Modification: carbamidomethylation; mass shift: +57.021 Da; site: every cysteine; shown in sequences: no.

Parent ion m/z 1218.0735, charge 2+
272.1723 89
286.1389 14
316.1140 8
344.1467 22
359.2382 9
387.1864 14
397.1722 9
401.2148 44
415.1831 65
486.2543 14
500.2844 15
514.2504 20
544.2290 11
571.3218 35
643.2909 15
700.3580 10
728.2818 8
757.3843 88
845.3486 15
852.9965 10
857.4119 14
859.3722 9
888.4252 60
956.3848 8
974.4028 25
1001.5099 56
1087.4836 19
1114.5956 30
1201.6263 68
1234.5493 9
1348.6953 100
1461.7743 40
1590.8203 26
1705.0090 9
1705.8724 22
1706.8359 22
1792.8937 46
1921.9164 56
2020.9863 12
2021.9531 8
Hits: {"VEDAVESDEIFSLLMGEAVEPR": 0.90}
Calculated mass: 2434.1574 Da
Error: -10.2 ppm
Explained intensity: 89%
Cleavages seen: 17 of 21
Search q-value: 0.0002
Species: Myxococcus xanthus
Precursor neutral mass: 2434.132 Da
Residues the ladder does not order: V1-D3, S7-D8, P21-R22
Annotation: 272.1723: y2 | 286.1389: DAV internal | 316.1140: EDA internal | 344.1467: b3 | 387.1864: a4 | 397.1722: b4-H2O | 401.2148: y3 | 415.1831: b4 | 486.2543: a5 | 500.2844: y4 | 514.2504: b5 | 571.3218: y5 | 643.2909: b6 | 700.3580: y6 | 757.3843: y7 | 845.3486: b8 | 888.4252: y8 | 956.3848: b9-H2O | 974.4028: b9 | 1001.5099: y9 | 1087.4836: b10 | 1114.5956: y10 | 1201.6263: y11 | 1234.5493: b11 | 1348.6953: y12 | 1461.7743: y13 | 1590.8203: y14 | 1792.8937: y16 | 1921.9164: y17 | 2020.9863: y18

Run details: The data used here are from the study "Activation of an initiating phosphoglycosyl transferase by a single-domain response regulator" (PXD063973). The sample material stems from Myxococcus xanthus DK 1622. Conditions of this sample: strain: DK1622 background; material: cells. Digestion protease: trypsin. Spectra from Orbitrap Exploris 480, fragmentation method HCD.